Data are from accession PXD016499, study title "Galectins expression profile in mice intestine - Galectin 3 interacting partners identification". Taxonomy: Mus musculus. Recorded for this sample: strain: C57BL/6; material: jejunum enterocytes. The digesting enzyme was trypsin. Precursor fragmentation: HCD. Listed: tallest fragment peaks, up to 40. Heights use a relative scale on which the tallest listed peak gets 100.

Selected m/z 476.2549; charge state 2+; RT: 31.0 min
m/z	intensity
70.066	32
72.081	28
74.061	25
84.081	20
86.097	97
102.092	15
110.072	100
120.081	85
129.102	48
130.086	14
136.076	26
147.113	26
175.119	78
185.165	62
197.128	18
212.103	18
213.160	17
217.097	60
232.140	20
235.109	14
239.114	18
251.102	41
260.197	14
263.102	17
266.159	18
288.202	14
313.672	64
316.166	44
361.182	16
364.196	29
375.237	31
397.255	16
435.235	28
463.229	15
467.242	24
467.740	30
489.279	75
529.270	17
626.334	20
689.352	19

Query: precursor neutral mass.
That works out to 950.495 Da: (m/z − 1.00728) × 2.

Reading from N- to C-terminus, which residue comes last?
R = arginine.

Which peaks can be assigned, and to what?
y(1) 175.119
y(2) 288.202
y(3) 375.237
y(4) 489.279
y(5) 626.334
y(5)++ 313.672
y(6)++ 364.196
b(4) 463.229
a(2) 197.128
a(4) 435.235
parent-NH3++ 467.740
internal TH 239.114
imm(T) 74.061
imm(L/I) 86.097
imm(H) 110.072

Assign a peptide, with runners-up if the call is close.
[Gln->pyro-Glu]-QLTHNSIR
Conf.: 99%

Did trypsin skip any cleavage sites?
Missed sites: 0.

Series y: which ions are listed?
y1, y2, y3, y4, y5 and y6.

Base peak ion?
m/z 110.072 represents imm(H), namely the immonium ion of histidine.